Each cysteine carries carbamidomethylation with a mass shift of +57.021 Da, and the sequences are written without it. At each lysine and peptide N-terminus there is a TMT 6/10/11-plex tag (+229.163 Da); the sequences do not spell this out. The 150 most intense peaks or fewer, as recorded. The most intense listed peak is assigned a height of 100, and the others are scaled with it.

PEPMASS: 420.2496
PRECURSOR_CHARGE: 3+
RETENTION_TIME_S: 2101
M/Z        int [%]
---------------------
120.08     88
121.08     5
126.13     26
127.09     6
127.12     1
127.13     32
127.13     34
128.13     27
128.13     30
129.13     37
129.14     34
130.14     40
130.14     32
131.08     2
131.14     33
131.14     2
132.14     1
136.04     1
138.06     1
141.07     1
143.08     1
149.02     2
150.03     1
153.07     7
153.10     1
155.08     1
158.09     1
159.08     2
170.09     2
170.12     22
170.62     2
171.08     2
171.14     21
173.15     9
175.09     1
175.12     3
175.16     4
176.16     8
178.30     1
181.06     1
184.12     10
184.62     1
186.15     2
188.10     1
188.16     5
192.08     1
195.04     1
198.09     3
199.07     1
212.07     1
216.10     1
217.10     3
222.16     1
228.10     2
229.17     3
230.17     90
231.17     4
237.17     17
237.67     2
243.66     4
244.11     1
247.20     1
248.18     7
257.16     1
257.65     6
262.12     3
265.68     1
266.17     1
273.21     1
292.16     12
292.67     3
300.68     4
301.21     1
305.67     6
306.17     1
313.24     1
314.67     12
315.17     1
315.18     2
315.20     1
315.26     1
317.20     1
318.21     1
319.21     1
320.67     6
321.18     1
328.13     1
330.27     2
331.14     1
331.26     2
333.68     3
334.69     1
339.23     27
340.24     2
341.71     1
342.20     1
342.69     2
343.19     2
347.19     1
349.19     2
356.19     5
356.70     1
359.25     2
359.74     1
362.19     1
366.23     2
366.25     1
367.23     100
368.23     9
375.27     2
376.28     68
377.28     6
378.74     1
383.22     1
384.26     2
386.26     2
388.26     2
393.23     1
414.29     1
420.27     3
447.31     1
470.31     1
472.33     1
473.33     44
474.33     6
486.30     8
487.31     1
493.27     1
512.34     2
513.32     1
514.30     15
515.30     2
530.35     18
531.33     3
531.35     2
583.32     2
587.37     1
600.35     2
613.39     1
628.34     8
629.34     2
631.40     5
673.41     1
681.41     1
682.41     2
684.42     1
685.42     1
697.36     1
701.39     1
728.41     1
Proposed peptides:
1. HFNTGPK (95%)
Modified residues: only the fixed ones
Chemical formula: C52[13C]8H93N13[15N]2O14
Calculated monoisotopic mass: 1257.7236 Da
Matched intensity: 81%
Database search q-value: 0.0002
From protein: Serine/threonine-protein kinase DCLK1 (Dclk1, Q9JLM8)
Location: 684-690
Taxon: Mus musculus
Measured neutral mass: 1257.727 Da
Stretches of unproven order: none
Peak annotations: 367.23 is b1 | 230.17 is intact tag | 120.08 is immonium F | 376.28 is y1 | 473.33 is y2 | 130.14 is tag reporter | 129.13 is tag reporter | 127.13 is tag reporter | 129.14 is tag reporter | 131.14 is tag reporter | 130.14 is tag reporter | 127.13 is tag reporter | 128.13 is tag reporter | 128.13 is tag reporter | 339.23 is a1 | 126.13 is tag reporter | 530.35 is y3 | 237.17 is y2^2+ | 514.30 is b2 | 314.67 is b3^2+ | 184.12 is b1^2+ | 368.23 is b1 M+1 | 628.34 is b3 | 486.30 is a2 | 377.28 is y1 M+1 | 127.09 is int(GP-CO) | 257.65 is b2^2+ | 305.67 is b3-H2O^2+ | 474.33 is y2 M+1 | 121.08 is immonium F M+1 | 356.19 is b4-H2O^2+ | 631.40 is y4 | 231.17 is intact tag M+1 | 262.12 is int(FN) | 198.09 is int(NT-H2O) | 237.67 is y2^2+ M+1 | 531.35 is y3 M+1 | 515.30 is b2 M+1 | 600.35 is a3 | 315.18 is b3^2+ M+1 | 340.24 is a1 M+1 | 131.08 is int(TG-CO) | 159.08 is int(TG) | 359.25 is y1-NH3 | 131.14 is tag reporter | 629.34 is b3 M+1 | 512.34 is y3-H2O | 216.10 is int(NT) | 155.08 is int(GP) | 306.17 is b3-H2O^2+ M+1 | 613.39 is y4-H2O | 141.07 is int(TG-H2O) | 127.12 is tag reporter | 487.31 is a2 M+1 | 132.14 is tag reporter M+1 | 728.41 is y5-NH3 | 188.10 is int(NT-CO) | 265.68 is y3^2+ | 356.70 is b4-H2O^2+ M+1 | 184.62 is b1^2+ M+1

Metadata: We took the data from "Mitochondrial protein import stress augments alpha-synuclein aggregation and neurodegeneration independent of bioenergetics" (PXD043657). Organism(s): Mus musculus. Recorded for this sample: material: spinal cord, Triton X-100 insoluble fraction; extract: 0.5% Triton X-100 insoluble fraction. Proteins were proteolysed with trypsin. Data acquired on Orbitrap Fusion Lumos.